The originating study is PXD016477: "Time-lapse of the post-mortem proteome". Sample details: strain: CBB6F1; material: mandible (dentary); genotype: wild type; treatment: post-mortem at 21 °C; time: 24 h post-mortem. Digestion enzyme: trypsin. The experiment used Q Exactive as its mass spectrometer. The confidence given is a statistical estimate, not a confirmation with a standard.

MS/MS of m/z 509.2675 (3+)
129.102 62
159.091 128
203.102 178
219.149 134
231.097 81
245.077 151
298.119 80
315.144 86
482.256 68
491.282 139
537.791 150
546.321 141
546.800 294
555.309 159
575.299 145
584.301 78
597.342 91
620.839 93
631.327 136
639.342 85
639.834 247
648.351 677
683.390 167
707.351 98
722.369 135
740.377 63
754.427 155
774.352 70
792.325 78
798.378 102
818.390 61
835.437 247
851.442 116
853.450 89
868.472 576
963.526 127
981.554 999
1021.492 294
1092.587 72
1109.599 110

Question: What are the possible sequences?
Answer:
- TEWQLNAHRDKK [99%]

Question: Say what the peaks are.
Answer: {"129.102": "y1-H2O", "159.091": "immonium W", "203.102": "a2", "231.097": "b2", "315.144": "int. WQ", "491.282": "y8^2+", "546.800": "y9-NH3^2+", "555.309": "y9^2+", "639.342": "y10-H2O^2+", "639.834": "y10-NH3^2+", "648.351": "y10^2+", "683.390": "y5", "754.427": "y6", "851.442": "y7-NH3", "868.472": "y7", "981.554": "y8", "1092.587": "y9-NH3", "1109.599": "y9"}

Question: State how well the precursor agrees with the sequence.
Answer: We calculate m/z 509.2672, so the error is +0.6 ppm.